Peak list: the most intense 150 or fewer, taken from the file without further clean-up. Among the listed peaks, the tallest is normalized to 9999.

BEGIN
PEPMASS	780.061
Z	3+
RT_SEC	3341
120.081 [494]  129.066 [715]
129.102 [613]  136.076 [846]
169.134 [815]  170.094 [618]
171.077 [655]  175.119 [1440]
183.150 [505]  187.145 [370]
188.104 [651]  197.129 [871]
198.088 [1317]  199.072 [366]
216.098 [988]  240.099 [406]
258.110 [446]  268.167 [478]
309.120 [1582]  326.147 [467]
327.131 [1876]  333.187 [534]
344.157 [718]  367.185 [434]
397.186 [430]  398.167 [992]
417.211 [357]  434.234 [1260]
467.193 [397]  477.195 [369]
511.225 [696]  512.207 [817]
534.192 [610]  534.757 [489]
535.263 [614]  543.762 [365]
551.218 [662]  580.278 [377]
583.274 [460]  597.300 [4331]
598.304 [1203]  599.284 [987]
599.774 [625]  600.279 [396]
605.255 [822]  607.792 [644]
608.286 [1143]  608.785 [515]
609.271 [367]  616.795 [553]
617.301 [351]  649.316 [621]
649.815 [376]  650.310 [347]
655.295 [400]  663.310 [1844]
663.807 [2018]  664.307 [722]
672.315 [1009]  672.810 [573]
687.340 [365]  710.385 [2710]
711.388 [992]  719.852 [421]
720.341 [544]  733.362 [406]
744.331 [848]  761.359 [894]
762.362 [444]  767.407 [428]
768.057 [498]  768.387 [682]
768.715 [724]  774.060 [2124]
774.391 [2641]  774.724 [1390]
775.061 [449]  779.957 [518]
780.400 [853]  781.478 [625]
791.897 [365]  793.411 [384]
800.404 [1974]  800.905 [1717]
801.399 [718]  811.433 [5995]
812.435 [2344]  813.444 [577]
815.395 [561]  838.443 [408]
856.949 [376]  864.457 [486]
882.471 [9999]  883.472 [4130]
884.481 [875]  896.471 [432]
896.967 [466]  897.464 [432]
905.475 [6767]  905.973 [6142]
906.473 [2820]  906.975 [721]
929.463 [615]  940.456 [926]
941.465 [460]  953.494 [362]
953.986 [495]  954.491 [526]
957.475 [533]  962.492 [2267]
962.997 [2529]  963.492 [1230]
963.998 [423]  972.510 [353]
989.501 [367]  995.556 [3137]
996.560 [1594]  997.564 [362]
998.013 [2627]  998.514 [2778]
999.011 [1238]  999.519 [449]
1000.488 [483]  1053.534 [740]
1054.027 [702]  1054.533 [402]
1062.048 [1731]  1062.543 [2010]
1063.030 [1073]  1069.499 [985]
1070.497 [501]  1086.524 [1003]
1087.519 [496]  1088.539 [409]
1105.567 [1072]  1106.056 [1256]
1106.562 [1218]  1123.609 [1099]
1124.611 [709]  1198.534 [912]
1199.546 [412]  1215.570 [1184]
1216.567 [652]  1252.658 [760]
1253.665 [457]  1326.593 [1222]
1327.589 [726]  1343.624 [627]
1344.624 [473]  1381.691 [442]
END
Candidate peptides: not identified

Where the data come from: The biological material was derived from Triticum aestivum. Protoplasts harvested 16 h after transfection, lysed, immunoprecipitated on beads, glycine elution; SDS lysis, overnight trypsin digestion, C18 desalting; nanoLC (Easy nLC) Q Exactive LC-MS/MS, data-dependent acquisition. Recorded for this sample: material: protoplasts; genotype: transient expression of TaSGT1-GFP; treatment: bait TaSGT1-GFP; time: 16 h after transfection; extract: immunoprecipitation eluate. Enzyme used for proteolysis: trypsin. Dissociation method: HCD.